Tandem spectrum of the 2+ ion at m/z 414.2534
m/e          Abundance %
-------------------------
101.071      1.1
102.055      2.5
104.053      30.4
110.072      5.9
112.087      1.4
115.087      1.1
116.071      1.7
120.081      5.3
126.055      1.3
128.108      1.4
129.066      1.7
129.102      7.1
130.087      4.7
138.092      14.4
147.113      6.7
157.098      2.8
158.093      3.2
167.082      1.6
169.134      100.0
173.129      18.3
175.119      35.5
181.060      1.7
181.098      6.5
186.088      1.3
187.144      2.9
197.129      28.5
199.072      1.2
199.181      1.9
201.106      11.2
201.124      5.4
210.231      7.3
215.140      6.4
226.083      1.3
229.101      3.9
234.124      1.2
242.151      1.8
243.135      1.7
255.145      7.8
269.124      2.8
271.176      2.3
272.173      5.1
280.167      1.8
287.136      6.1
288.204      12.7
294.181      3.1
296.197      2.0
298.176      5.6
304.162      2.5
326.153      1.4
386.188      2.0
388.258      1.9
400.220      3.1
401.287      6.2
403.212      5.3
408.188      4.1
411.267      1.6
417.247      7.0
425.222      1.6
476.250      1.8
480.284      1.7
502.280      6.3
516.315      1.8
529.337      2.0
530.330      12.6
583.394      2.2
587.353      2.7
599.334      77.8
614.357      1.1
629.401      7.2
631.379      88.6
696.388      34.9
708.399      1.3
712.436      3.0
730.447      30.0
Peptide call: PVTLIER
Estimated probability: 0.99
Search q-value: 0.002
Species: Bacillus subtilis
Residues the ladder does not order: none
Peak annotations:
169.13	a2
631.38	y5
175.12	y1
730.45	y6
197.13	b2
173.13	internal-VT-28
530.33	y4
417.25	y3
215.14	internal-TL
287.14	y2-17
298.18	b3
201.12	internal-VT
158.09	y1-17
400.22	y3-17
712.44	y6-18
187.14	internal-TL-28
102.06	imm(E)
304.16	y2
280.17	b3-18
243.14	internal-IE
112.09	imm(R-17)
614.36	y5-17

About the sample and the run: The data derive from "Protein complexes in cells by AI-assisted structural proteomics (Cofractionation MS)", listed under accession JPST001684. The sample material stems from Bacillus subtilis subsp. subtilis str. 168. Experimental condition: strain: 168. Proteolysis was carried out with trypsin. Instrument used: Q Exactive.